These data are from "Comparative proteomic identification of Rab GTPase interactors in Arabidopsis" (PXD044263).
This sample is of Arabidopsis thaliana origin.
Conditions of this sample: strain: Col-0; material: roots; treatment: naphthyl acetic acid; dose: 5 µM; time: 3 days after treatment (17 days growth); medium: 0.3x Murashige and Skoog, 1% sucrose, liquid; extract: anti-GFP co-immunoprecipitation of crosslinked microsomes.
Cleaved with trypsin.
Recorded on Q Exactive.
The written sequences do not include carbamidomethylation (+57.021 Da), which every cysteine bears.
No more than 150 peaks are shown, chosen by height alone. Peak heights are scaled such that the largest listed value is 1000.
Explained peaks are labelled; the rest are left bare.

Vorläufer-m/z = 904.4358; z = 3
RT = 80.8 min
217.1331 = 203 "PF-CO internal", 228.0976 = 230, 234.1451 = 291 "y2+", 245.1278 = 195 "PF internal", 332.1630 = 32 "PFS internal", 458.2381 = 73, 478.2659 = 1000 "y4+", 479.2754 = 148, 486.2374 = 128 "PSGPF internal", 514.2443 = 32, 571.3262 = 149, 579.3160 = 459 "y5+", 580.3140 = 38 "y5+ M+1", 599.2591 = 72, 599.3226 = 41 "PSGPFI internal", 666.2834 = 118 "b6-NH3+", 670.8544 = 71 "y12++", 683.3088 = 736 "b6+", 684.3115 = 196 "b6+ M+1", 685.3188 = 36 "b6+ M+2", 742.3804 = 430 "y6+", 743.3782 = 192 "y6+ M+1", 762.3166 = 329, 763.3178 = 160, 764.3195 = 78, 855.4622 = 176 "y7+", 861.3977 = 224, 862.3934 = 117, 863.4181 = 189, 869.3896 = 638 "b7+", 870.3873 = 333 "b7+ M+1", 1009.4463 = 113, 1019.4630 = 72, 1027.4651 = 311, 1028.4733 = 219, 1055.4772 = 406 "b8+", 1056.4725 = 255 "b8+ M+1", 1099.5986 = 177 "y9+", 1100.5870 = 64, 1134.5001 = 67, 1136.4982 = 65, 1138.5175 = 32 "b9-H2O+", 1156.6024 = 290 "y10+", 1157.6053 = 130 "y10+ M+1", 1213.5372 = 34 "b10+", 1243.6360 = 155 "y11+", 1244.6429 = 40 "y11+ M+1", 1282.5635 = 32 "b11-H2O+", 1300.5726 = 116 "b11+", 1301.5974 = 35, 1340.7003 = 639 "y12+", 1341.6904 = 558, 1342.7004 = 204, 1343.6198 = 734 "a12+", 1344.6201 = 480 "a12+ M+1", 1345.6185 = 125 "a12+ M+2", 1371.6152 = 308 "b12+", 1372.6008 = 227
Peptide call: NPAREDWWTGSAPSGPFIYTPFSK, 99%
Modifications: none
Molecular formula: C127H175N31O36
Theoretical neutral mass: 2710.2816 Da
Share of listed intensity explained: 71%
Cleavages seen: 14 of 23
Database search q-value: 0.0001
Order taken from the database: N1-D6, T9-G10, P16-F17, P21-F22, S23-K24